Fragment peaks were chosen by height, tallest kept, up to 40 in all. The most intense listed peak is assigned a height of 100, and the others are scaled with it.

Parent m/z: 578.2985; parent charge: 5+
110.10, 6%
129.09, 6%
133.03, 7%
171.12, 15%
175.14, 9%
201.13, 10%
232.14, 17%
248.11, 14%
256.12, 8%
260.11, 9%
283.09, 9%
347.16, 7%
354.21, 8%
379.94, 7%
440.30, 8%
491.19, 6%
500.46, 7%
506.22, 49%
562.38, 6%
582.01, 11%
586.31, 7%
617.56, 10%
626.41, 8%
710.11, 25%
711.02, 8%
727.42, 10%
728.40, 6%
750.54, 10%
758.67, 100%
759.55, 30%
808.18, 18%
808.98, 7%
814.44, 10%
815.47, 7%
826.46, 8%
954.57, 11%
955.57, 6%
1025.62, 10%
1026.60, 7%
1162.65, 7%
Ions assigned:
y1	175.14
y3	440.30
y4	626.41
y5	727.42
y6	826.46
y7	954.57
y8	1025.62
y9	1162.65
y9^2+	582.01
y10^2+	617.56
y12^2+	710.11
y13^2+	758.67
y13^3+	506.22
y14^2+	808.18
b2	171.12
b6	586.31
b8	814.44
imm H	110.10
y7 isotope	955.57
y8 isotope	1026.60
Leading candidate: VAEGQTLDLSC[Carbamidomethyl]VVPGQAHAQVTWHKR [very high, 99%]
PTMs: carbamidomethylation on C11
Monoisotopic mass: 2886.4559 Da
Error: +0.1 ppm
Backbone bonds with an ion: 15 of 25
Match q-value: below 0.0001
Protein match: Basement membrane-specific heparan sulfate proteoglycan core protein (Hspg2, Q05793)
Measured neutral mass: 2886.456 Da
Order not fixed by the main ion series: V1-A2, E3-T6, L7-D8, L9-V12, G15-Q16, H24-K25

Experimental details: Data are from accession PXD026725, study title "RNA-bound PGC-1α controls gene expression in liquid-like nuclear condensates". In terms of species, the sample is from Mus musculus. Digestion of the proteins employed trypsin. Low-resolution MS/MS; allow 0.5 m/z on fragment masses.